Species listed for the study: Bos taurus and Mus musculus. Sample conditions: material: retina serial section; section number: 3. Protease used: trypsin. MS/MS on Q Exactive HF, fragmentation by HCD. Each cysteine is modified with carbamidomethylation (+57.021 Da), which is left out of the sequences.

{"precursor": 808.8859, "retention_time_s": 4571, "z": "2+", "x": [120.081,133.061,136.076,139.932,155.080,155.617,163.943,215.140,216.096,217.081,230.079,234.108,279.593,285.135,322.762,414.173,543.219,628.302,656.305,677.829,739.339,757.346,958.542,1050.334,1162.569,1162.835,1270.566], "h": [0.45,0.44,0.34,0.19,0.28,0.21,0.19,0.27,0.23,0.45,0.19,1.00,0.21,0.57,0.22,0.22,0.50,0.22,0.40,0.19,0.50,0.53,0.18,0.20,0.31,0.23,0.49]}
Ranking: {"FHEEITPMLDGITN": "high"}
Molecular formula: C71H109N17O24S
Theoretical neutral mass: 1615.7552 Da
Precursor mass error: +1.3 ppm
Observed mass: 1615.757 Da
Cleavage: one end was not made by the enzyme
Stretches of unproven order: F1-H2, P7-G11
Fragment assignments: 234.108: y2, 285.135: b2, 757.346: b6, 543.219: b4, 739.339: b6-H2O, 1270.566: b11, 217.081: y2-NH3, 120.081: imm(F), 133.061: y1, 656.305: b5, 215.140: int IT, 216.096: y2-H2O, 414.173: b3